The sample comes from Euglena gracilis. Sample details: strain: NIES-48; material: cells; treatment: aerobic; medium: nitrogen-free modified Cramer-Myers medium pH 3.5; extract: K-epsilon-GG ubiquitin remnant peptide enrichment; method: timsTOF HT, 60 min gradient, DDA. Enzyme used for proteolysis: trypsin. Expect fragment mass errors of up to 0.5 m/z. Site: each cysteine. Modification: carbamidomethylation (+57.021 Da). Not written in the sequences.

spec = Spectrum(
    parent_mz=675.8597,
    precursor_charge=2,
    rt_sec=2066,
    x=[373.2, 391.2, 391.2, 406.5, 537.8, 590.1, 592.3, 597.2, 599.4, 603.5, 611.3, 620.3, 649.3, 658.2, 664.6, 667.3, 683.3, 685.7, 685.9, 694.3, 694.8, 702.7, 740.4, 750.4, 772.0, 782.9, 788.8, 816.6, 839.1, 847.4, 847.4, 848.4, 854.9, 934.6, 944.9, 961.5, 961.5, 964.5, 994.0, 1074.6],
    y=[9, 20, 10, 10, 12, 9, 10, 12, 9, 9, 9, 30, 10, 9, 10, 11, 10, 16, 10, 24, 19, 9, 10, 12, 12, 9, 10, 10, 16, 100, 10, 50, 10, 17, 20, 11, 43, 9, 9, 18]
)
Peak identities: 537.8 y_11²⁺ | 592.3 y_6 | 750.4 y_8 | 847.4 y_9 | 961.5 y_10 | 1074.6 y_11
Proposed peptide: IYINPGTGVGGFR
Chance of being right: 0.99
Formula: C62H95N17O17 | Bond coverage: 5 of 12 | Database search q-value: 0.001 | From protein: 40S small subunit ribosomal protein eS19 (A0A7L5NZT1) | Neutral mass: 1349.705 Da